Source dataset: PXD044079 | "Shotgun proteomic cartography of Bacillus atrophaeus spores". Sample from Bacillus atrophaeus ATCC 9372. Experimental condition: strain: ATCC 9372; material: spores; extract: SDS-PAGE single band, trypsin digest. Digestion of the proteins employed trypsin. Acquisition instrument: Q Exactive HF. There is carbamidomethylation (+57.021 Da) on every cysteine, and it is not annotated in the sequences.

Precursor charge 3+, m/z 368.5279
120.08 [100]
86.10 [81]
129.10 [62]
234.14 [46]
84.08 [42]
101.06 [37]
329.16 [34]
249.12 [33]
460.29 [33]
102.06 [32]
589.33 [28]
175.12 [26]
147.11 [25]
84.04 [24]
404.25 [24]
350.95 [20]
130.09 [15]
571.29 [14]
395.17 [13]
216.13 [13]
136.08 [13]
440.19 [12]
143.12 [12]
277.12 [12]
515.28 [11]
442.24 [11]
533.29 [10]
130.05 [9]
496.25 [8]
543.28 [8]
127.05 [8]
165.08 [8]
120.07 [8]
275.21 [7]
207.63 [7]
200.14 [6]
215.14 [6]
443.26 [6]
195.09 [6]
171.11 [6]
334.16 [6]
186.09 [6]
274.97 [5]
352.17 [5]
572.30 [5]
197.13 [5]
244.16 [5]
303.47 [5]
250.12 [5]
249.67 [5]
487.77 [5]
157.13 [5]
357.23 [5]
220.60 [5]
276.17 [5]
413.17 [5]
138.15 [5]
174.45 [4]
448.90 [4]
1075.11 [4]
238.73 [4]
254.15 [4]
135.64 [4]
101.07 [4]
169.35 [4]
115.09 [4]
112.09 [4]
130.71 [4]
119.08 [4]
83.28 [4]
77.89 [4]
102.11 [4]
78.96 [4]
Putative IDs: {"GDRLEEGISK": 0.99}
Precursor mass error: +0.0 ppm
Bonds covered: 5 of 9
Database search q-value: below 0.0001
Source protein: Glutamate-1-semialdehyde 2,1-aminomutase (hemL, A0ABM5LZJ0)
Residues: 330-339
Order not shown by the fragments: G1-R3, L4-E5, G7-I8
Assignments: 147.11: y1; 234.14: y2; 404.25: y4; 533.29: y5; 329.16: b3; 165.08: b3 2+; 571.29: b5; 129.10: y1-H2O; 130.09: y1-NH3; 216.13: y2-H2O; 515.28: y5-H2O; 543.28: a5; 84.04: immonium E-H2O; 84.08: immonium K-NH3; 86.10: immonium L/I; 102.06: immonium E; 112.09: immonium R-NH3